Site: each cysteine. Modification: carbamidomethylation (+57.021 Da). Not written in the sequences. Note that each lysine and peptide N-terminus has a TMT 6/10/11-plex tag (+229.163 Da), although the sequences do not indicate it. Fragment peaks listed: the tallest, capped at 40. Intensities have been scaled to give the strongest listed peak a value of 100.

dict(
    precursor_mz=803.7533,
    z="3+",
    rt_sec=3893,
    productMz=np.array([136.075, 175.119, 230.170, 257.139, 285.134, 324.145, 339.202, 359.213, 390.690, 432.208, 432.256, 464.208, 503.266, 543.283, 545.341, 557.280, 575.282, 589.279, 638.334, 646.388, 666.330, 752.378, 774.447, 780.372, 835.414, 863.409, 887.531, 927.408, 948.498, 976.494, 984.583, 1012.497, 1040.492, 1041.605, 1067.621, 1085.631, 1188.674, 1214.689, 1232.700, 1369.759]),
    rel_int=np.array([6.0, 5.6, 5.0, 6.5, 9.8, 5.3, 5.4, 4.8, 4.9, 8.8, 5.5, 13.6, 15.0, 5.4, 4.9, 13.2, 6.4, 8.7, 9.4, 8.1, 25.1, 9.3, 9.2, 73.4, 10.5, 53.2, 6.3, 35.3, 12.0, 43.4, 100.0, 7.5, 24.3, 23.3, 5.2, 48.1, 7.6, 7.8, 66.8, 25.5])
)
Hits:
- ESGYNM[Oxidation]IHFTPLQTLGLSR (confidence 0.99)
Modified residues: oxidation on M6; Formula: C104[13C]4H170N27[15N]O32S; Mass error: +0.8 ppm; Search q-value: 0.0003; From protein: Glycogen debranching enzyme (Agl, F8VPN4); Protein positions: 152-170; Order not fixed by the main ion series: S2-G3, G16-S18
Fragment annotation: {"175.12": "y1", "432.26": "y4", "545.34": "y5", "646.39": "y6", "774.45": "y7", "887.53": "y8", "984.58": "y9", "1085.63": "y10", "1232.70": "y11", "1369.76": "y12", "359.21": "b1", "503.27": "b3", "666.33": "b4", "780.37": "b5", "927.41": "b6", "1040.49": "b7", "589.28": "b8^2", "1067.62": "y10-18", "1214.69": "y11-18", "863.41": "b6-64", "976.49": "b7-64", "638.33": "a4", "752.38": "a5", "1012.50": "a7", "257.14": "int HF-28", "285.13": "int HF", "339.20": "int PLQ", "136.08": "immonium Y", "230.17": "tag ion"}

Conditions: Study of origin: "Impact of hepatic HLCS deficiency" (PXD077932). Species of origin: Mus musculus. Recorded for this sample: run type: fraction series; material: liver; genotype: Hlcs floxed; time: 24 h fasted; tmt mix: eGFP-injected control and iCre-injected Hlcs liver knockout; fraction: 8. Digestion enzyme: trypsin. Which instrument and fragmentation? Orbitrap Fusion Lumos and HCD.